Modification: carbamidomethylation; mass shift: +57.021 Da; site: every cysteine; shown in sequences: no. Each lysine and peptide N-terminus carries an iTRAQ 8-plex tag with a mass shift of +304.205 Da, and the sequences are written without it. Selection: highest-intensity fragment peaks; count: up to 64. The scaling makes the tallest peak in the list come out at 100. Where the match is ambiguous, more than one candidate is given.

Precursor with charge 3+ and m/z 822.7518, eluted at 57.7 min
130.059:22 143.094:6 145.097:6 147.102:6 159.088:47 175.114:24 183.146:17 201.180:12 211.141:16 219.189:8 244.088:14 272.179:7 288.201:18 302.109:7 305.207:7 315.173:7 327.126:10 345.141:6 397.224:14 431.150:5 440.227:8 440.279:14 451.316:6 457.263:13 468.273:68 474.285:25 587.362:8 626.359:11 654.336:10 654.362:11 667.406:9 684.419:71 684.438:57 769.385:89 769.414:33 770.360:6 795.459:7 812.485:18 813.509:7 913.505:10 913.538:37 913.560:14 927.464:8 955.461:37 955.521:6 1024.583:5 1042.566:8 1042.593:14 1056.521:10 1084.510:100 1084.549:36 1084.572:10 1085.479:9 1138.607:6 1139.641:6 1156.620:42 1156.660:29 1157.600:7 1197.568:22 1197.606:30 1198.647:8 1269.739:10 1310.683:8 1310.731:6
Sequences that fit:
* YWDWELINETQPIWLR | firm
Mods: only the fixed ones
Share of listed intensity explained: 55%
Backbone bonds with an ion: 14 of 15
Measured neutral mass: 2465.234 Da
Explained peaks:
y2	288.201
int NET	345.141
int PIW	397.224
a1	440.279
y7++	457.263
b1	468.273
y3	474.285
y4	587.362
a2	626.359
b2	654.362
y5-NH3	667.406
y5	684.419
b3	769.385
y6-NH3	795.459
y6	812.485
y7	913.538
b4	955.461
y8	1042.566
a5	1056.521
b5	1084.510
y9-H2O	1138.607
y9	1156.620
b6	1197.606
b7	1310.683

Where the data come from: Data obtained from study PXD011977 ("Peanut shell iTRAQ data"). Sample organism: Arachis hypogaea. Recorded for this sample: run type: fraction series; material: shell; extract: high-pH reversed-phase peptide fraction; itraq channels: mixed treatment conditions. Protein digestion was performed with trypsin. These spectra were measured on TripleTOF 5600.